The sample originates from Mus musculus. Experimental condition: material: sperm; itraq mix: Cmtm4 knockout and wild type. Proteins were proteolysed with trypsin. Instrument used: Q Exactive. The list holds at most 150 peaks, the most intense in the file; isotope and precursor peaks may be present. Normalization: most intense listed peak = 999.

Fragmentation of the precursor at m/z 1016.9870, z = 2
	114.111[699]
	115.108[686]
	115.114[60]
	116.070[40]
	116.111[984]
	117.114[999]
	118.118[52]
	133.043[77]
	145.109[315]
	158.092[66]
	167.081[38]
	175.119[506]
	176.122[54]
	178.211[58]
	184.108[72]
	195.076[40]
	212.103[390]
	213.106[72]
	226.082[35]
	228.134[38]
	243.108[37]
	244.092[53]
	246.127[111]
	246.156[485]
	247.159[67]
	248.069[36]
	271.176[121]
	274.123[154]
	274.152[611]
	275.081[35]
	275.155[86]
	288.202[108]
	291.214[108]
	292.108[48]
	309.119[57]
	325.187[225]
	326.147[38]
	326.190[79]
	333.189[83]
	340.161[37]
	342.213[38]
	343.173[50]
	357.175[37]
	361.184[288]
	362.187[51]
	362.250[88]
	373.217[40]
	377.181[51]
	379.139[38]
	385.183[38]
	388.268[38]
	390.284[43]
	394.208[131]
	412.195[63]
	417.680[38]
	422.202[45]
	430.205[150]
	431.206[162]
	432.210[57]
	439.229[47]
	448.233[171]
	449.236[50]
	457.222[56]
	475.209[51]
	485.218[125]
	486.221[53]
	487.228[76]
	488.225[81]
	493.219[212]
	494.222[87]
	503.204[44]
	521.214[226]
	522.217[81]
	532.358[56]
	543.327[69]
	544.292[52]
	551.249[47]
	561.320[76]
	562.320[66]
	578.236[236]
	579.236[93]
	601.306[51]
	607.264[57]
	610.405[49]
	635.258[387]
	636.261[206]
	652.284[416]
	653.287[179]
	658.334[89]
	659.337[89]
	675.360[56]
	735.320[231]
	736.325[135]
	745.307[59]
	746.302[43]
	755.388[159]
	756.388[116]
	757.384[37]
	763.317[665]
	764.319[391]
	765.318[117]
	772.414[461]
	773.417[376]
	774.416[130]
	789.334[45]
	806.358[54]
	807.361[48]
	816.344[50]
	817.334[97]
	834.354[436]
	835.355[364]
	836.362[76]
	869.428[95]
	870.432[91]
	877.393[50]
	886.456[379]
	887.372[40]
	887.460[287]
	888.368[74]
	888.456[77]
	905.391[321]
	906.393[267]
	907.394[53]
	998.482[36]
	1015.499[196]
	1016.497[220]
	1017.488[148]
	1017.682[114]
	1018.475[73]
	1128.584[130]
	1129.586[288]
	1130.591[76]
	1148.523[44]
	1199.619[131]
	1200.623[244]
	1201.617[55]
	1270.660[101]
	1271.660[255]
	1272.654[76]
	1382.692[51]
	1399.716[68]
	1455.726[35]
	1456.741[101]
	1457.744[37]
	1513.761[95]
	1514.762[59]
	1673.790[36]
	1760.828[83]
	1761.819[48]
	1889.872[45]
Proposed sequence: (+144.10)-ESC(+57.02)GGQAAIENPNLC(+57.02)LR - 99%
Modifications: an iTRAQ 4-plex tag on the N-terminus, carbamidomethylation on C3 and carbamidomethylation on C15
Molecular formula: C79[13C]3H137N26[15N]O29S2
Calculated monoisotopic mass: 2031.9588 Da
Error: +0.3 ppm
Peaks accounted for: [(175.12, "y1"), (288.20, "y2"), (448.23, "y3"), (561.32, "y4"), (675.36, "y5"), (772.41, "y6"), (886.46, "y7"), (1128.58, "y9"), (1199.62, "y10"), (1270.66, "y11"), (1455.73, "y13"), (274.15, "b1"), (361.18, "b2"), (521.21, "b3"), (578.24, "b4"), (635.26, "b5"), (763.32, "b6"), (834.35, "b7"), (905.39, "b8"), (158.09, "y1-NH3"), (271.18, "y2-NH3"), (431.21, "y3-NH3"), (544.29, "y4-NH3"), (658.33, "y5-NH3"), (755.39, "y6-NH3"), (869.43, "y7-NH3"), (998.48, "y8-NH3"), (343.17, "b2-H2O"), (503.20, "b3-H2O"), (745.31, "b6-H2O"), (816.34, "b7-H2O"), (817.33, "b7-NH3"), (887.37, "b8-H2O"), (888.37, "b8-NH3"), (246.16, "a1"), (333.19, "a2"), (493.22, "a3"), (607.26, "a5"), (735.32, "a6"), (806.36, "a7"), (877.39, "a8"), (184.11, "internal NP-CO"), (212.10, "internal NP"), (226.08, "internal EN-H2O"), (228.13, "internal NL"), (243.11, "internal GGQ"), (244.09, "internal EN"), (246.13, "internal LC(+57.02)-CO"), (248.07, "internal SC(+57.02)"), (274.12, "internal LC(+57.02)"), (275.08, "internal C(+57.02)GG"), (325.19, "internal PNL"), (326.15, "internal NPN"), (357.18, "internal IEN"), (439.23, "internal NPNL"), (485.22, "internal PNLC(+57.02)"), (133.04, "Imm-C(cam)"), (145.11, "tag ion"), (114.11, "reporter"), (115.11, "reporter"), (115.11, "reporter"), (116.11, "reporter"), (117.11, "reporter"), (118.12, "reporter isotope"), (176.12, "y1 isotope"), (213.11, "internal NP isotope"), (247.16, "a1 isotope"), (275.16, "b1 isotope"), (326.19, "internal PNL isotope"), (362.19, "b2 isotope"), (432.21, "y3-NH3 isotope"), (449.24, "y3 isotope"), (486.22, "internal PNLC(+57.02) isotope"), (494.22, "a3 isotope"), (522.22, "b3 isotope"), (579.24, "b4 isotope"), (636.26, "b5 isotope"), (736.33, "a6 isotope"), (756.39, "y6-NH3 isotope"), (764.32, "b6 isotope"), (765.32, "b6 2nd isotope"), (773.42, "y6 isotope"), (774.42, "y6 2nd isotope"), (807.36, "a7 isotope"), (835.36, "b7 isotope"), (836.36, "b7 2nd isotope"), (870.43, "y7-NH3 isotope"), (887.46, "y7 isotope"), (888.46, "y7 2nd isotope"), (906.39, "b8 isotope"), (907.39, "b8 2nd isotope")]